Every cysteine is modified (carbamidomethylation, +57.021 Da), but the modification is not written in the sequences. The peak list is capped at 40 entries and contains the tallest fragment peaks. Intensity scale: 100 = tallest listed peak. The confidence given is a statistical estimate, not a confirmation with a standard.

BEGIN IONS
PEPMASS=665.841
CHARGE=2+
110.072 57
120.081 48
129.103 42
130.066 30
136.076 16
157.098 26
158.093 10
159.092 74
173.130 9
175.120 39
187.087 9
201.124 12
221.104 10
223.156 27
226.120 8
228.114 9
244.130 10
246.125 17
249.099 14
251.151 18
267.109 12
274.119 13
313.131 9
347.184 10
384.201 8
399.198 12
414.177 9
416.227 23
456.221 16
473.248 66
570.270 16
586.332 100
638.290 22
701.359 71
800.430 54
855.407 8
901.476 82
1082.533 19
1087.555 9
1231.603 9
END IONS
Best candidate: VGSWTVDLGPGSR
Posterior probability: 99%
Molecular formula: C58H91N17O19
Calculated mass: 1329.6677 Da
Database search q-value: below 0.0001
Source protein: RRM domain-containing protein (NCU07878, Q7SB15)
Protein positions: 76-88
Organism: Neurospora crassa
Measured neutral mass: 1329.667 Da
Order not shown by the fragments: P10-S12
Identified fragments: 129.103 = a2 | 157.098 = b2 | 158.093 = y1-NH3 | 159.092 = imm(W) | 173.130 = int. TV-CO | 175.120 = y1 | 201.124 = int. TV | 226.120 = b3-H2O | 244.130 = b3 | 246.125 = int. SW-CO | 274.119 = int. SW | 399.198 = y4-NH3 | 416.227 = y4 | 456.221 = y5-NH3 | 473.248 = y5 | 586.332 = y6 | 701.359 = y7 | 800.430 = y8 | 901.476 = y9 | 1087.555 = y10 | 1231.603 = y12

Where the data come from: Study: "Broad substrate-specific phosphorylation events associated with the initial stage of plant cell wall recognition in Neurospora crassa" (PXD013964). The sample is from Neurospora crassa. Sample details: strain: FGSC 2489; genotype: wild type; medium: Vogel's salts, pre-grown on 2% sucrose; treatment: cellobiose; dose: 0.5%; time: 2 minute. The digestion used trypsin. Source instrument: Q Exactive.